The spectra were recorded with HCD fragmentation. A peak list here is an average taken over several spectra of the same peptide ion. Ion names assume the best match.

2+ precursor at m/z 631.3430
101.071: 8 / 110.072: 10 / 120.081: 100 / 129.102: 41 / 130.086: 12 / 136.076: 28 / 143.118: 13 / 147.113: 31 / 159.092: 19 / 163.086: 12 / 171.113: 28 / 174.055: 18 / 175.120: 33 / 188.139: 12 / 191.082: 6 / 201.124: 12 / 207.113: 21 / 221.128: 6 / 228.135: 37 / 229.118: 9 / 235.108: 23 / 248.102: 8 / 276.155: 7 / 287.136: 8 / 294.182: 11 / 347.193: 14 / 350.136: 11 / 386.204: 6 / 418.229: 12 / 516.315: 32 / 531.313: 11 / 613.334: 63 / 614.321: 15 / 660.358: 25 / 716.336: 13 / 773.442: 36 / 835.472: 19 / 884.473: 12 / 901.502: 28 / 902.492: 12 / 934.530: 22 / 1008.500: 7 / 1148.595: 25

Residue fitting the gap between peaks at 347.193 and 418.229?
The step is 71.036; alanine (A) has residue mass 71.037 and matches it.

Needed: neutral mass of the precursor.
Taking the proton mass 1.00728 off the m/z and then multiplying by 2 gives 1260.671 Da.

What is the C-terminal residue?
K (lysine).

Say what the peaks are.
147.113 is y1+ +K; 276.155 is y2+ +E; 347.193 is y3+ +A; 418.229 is y4+ +A; 531.313 is y5+ +L; 660.358 is y6+ +E; 773.442 is y7+ +L; 901.502 is y8+ +Q; 1148.595 is y10+ +GW(kyn); 171.113 is b2+ +IG; 129.102 is y1-H2O+; 130.086 is y1-NH3+; 884.473 is y8-NH3+; 143.118 is a2+; 101.071 is Q immonium; 159.092 is W immonium; 902.492 is y8+ iso1

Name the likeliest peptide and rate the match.
IGW(kyn)QLELAAEK
Probability: 99%

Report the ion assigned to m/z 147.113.
Ion: y1+. m/z: 147.113. Corresponds to the last residue (K), charge 1+.

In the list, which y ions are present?
y1, y2, y3, y4, y5, y6, y7, y8 and y10.

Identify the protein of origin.
Probable ketoamine kinase YniA (yniA, P77739), residues 152 to 162.